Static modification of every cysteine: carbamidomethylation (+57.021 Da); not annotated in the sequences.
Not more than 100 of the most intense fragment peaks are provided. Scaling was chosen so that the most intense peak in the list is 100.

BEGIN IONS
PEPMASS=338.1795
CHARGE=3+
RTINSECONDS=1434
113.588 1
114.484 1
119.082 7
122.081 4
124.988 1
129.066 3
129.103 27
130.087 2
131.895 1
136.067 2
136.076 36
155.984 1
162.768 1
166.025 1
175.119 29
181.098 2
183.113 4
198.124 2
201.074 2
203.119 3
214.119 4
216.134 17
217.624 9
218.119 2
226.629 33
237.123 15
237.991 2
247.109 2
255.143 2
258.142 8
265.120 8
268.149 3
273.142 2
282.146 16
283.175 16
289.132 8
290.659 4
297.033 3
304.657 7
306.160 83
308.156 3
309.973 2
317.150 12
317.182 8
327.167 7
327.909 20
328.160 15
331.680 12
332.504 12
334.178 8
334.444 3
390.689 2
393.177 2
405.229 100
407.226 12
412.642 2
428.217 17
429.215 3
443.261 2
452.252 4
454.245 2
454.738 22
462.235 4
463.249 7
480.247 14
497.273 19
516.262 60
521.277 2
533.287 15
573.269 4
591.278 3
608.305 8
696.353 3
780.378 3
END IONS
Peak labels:
405.229: y3
306.160: y2
516.262: y4-NH3
136.076: imm Y
175.119: y1
454.738: y7-NH3²⁺
216.134: b2
533.287: y4
237.123: internal TY-CO
480.247: b4
332.504: prec-NH3³⁺
289.132: y2-NH3
317.182: b3
265.120: internal TY
608.305: b5
304.657: b5²⁺
463.249: y7²⁺
462.235: b4-H2O
452.252: a4
203.119: y3²⁺
591.278: b5-NH3
780.378: y6-NH3
696.353: y5
393.177: internal TYQ
390.689: y6-NH3²⁺
521.277: internal KTYQ
454.245: y7-H2O²⁺
247.109: internal TY-H2O
198.124: b2-H2O
Peptide call: SKTYQVMR
Match probability: 0.99
Alternatives: none
Formula: C43H73N13O13S; Calculated monoisotopic mass: 1011.5172 Da; Share of listed intensity explained: 61%; Taxon: Homo sapiens; Observed mass: 1011.517 Da

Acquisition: The sample was prepared from Homo sapiens. Proteins were proteolysed with trypsin. The experiment used HCD for fragmentation.